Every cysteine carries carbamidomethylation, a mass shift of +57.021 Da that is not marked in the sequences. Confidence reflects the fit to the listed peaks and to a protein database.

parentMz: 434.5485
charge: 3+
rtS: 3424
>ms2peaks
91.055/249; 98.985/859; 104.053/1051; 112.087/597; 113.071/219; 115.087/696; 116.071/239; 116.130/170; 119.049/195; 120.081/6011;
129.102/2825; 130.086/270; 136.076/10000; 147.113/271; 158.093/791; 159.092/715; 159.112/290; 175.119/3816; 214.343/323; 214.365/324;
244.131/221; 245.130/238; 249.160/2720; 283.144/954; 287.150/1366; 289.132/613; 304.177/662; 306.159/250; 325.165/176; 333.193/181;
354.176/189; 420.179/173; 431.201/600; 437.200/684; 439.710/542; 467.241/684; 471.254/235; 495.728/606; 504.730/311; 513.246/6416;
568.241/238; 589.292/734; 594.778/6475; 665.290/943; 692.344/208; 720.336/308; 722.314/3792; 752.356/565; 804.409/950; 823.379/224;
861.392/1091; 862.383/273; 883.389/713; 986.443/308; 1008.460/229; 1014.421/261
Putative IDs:
1) LYFRGPMMMR (high, 99%)
Mass error: -0.5 ppm; Matched intensity: 75%; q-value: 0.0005; Protein match: Alpha-2-macroglobulin (DPMN_107739, A0A9D4K7I7); Location: 831-840; Protein's organism: Dreissena polymorpha
Peak labels: 104.053 immonium M, 112.087 immonium R-17, 120.081 immonium F, 136.076 immonium Y, 158.093 y1-17, 175.119 y1, 249.160 a2, 289.132 y2-17, 304.177 int FR, 306.159 y2, 431.201 y7-17^2, 437.200 y3, 439.710 y7^2, 467.241 int YFR, 504.730 y8-17^2, 513.246 y8^2, 568.241 y4, 594.778 y9^2, 665.290 y5, 722.314 y6, 861.392 y7-17, 1008.460 y8-17

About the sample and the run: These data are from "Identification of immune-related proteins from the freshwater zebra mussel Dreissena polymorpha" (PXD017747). The sample derives from Dreissena polymorpha. Peptides were generated by digestion with trypsin. These spectra were measured on Q Exactive HF.